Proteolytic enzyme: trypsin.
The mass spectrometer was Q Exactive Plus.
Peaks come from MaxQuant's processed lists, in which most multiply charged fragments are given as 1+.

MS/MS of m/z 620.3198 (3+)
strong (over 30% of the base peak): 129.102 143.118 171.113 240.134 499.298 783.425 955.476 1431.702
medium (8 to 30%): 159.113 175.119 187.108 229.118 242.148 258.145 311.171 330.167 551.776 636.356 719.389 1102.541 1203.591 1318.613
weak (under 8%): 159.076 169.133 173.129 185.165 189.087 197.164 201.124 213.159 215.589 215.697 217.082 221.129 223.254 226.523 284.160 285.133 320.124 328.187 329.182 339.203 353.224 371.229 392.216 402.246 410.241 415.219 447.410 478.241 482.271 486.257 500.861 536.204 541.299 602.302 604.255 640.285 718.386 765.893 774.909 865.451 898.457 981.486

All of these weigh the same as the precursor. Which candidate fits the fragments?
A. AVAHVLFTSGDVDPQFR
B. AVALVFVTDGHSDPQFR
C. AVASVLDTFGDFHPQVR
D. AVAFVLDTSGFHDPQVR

Answer C: AVASVLDTFGDFHPQVR.

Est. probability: 0.99
Annotation:
m/z 175.119: y1 +R
m/z 402.246: y3 +QV
m/z 499.298: y4 +P
m/z 636.356: y5 +H
m/z 783.425: y6 +F
m/z 392.216: y6(2+)
m/z 898.457: y7 +D
m/z 955.476: y8 +G
m/z 478.241: y8(2+)
m/z 1102.541: y9 +F
m/z 551.776: y9(2+)
m/z 1203.591: y10 +T
m/z 602.302: y10(2+)
m/z 1318.613: y11 +D
m/z 1431.702: y12 +L
m/z 765.893: y13(2+) +V
m/z 171.113: b2 +AV
m/z 242.148: b3 +A
m/z 329.182: b4 +S
m/z 482.271: y4-NH3
m/z 311.171: b4-H2O
m/z 410.241: b5-H2O
m/z 143.118: a2
m/z 159.076: int. AS
m/z 159.113: int. SV-CO
m/z 185.165: int. VL-CO
m/z 187.108: int. SV
m/z 189.087: int. DT-CO
m/z 201.124: int. LD-CO
m/z 213.159: int. VL
m/z 217.082: int. DT
m/z 229.118: int. LD
m/z 240.134: int. VAS-H2O
m/z 258.145: int. VAS
m/z 285.133: int. FH
m/z 320.124: int. FGD
m/z 328.187: int. VLD
m/z 330.167: int. LDT
m/z 371.229: int. ASVL
m/z 415.219: int. SVLD